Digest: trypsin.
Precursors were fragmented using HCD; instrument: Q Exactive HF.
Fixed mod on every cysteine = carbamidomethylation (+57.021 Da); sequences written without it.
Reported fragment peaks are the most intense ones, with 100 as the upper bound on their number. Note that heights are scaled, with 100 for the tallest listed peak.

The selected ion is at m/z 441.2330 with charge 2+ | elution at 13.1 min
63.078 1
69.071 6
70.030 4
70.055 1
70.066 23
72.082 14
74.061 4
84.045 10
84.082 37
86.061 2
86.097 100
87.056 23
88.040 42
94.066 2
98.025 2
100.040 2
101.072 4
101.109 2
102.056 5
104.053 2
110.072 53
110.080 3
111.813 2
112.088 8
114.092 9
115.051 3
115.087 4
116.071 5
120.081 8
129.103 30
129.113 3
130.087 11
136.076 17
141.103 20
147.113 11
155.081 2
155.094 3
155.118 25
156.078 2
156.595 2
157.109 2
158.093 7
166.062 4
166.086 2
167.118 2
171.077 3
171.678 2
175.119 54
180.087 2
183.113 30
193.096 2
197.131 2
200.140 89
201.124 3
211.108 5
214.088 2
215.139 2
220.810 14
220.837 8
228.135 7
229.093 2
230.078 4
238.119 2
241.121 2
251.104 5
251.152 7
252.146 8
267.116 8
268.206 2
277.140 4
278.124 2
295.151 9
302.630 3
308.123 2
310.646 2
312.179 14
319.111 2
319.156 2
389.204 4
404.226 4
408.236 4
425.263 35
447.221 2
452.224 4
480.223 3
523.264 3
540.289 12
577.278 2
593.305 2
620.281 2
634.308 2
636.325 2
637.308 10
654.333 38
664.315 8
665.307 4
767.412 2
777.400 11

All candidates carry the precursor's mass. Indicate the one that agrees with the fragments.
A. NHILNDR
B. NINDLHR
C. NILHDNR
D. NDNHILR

B = NINDLHR. b and y ion matches: 2 for A, 7 for B, 5 for C and 3 for D.

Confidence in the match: firm
Interpreted peaks:
175.119	y1
312.179	y2
425.263	y3
540.289	y4
654.333	y5
767.412	y6
228.135	b2
157.109	y1-H2O
158.093	y1-NH3
295.151	y2-NH3
408.236	y3-NH3
523.264	y4-NH3
636.325	y5-H2O
637.308	y5-NH3
319.156	y5-NH3++
211.108	b2-NH3
87.056	a1
200.140	a2
230.078	int. ND
251.152	int. LH
480.223	int. NDLH
86.097	imm. L/I
88.040	imm. D
110.072	imm. H
112.088	imm. R-NH3
129.113	imm. R